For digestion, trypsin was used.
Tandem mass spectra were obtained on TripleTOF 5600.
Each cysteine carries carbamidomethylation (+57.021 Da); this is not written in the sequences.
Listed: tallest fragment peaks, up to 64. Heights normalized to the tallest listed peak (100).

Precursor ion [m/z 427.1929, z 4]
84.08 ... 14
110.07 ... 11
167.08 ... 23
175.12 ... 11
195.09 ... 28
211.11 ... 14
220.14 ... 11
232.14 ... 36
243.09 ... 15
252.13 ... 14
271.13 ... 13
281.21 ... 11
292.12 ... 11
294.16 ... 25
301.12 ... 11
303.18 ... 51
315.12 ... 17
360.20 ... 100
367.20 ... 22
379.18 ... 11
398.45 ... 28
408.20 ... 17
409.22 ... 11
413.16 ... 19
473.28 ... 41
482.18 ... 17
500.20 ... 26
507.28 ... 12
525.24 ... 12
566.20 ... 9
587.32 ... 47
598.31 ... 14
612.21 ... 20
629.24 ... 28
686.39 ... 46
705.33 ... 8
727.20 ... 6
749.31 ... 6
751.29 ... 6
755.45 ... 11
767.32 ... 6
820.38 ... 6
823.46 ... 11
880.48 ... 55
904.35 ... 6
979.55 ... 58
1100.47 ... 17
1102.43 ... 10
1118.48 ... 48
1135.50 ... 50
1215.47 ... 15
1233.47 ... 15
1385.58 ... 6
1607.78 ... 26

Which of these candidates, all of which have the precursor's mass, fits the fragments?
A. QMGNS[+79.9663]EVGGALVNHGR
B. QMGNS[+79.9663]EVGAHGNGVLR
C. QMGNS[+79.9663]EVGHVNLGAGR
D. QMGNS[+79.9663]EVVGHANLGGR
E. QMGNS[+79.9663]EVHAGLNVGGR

Answer: C
A count of matched b and y ions gives 6 for A, 5 for B, 12 for C, 6 for D and 5 for E.

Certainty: almost certain, 99%
What each peak is: y1 at 175.12, y2 at 232.14, y3 at 303.18, y4 at 360.20, y5 at 473.28, y6 at 587.32, y7 at 686.39, y8 at 823.46, y9 at 880.48, y10 at 979.55, b6 at 727.20, b11 at 1233.47, b4-H2O at 413.16, b5-H3PO4 at 500.20, b6-H3PO4 at 629.24, b11-H3PO4 at 1135.50, b11-H2O at 1215.47, b13-H2O at 1385.58, internal-GH at 195.09, internal-VGH at 294.16, internal-GHVN at 408.20, imm H at 110.07